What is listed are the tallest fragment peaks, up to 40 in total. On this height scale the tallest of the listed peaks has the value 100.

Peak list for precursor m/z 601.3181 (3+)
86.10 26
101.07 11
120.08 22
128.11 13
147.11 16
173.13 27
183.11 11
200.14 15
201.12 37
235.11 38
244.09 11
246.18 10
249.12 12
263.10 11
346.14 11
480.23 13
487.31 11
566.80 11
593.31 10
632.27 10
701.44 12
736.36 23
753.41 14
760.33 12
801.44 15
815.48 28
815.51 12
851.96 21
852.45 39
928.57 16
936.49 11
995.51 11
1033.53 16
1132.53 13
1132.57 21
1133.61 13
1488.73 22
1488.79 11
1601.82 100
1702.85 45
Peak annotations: 147.11 = y1 +K, 246.18 = y2 +V, 753.41 = y6, 995.51 = y8 +EI, 1132.57 = y9 +H, 566.80 = y9 2+, 1488.73 = y12 +DQI, 1601.82 = y13 +L, 1702.85 = y14 +T, 201.12 = b2 +VT, 936.49 = b8, 736.36 = y6-NH3, 183.11 = b2-H2O, 173.13 = a2, 244.09 = DQ internal, 249.12 = TF internal, 120.08 = immonium F
Putative peptide: VTLDQIHEIMQTFVK
Confidence in the match: confident
PTMs: none | Monoisotopic mass: 1800.9444 Da | Error: -6.6 ppm | Explained intensity: 52% | Bond coverage: 9 of 14 | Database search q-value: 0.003 | Species: Helicobacter pylori | Neutral mass: 1800.932 Da | Specificity: one end was not made by the enzyme | Stretches of unproven order: D4-I6, M10-F13

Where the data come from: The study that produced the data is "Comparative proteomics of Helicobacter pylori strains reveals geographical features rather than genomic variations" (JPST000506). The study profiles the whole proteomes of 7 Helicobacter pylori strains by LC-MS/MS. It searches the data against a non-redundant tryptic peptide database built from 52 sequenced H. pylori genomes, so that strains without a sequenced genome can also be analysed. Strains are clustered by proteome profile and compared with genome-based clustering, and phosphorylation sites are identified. Conditions of this sample: organism: Helicobacter pylori. Proteins were digested with trypsin.